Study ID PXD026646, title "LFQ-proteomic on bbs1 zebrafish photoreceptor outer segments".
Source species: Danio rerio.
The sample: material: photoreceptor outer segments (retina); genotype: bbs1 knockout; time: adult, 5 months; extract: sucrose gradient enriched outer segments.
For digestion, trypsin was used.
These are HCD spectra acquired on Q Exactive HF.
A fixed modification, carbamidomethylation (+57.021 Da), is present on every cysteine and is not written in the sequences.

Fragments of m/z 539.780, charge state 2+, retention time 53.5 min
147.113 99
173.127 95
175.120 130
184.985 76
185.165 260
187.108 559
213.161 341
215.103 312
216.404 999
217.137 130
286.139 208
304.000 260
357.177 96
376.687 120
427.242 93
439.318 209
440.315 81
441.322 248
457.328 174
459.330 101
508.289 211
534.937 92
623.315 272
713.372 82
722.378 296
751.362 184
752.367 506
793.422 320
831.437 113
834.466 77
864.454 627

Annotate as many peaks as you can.
175.120 y1; 187.108 a2; 215.103 b2; 286.139 b3; 357.177 b4; 508.289 y4; 623.315 y5; 722.378 y6; 793.422 y7; 864.454 y8

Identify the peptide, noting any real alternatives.
DVAAVDGLYR 99%

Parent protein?
ER membrane protein complex subunit 10 (emc10, A7E2M3), residues 93 to 102.

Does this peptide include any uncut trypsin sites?
There are none.

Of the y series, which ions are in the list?
y1, y4, y5, y6, y7 and y8.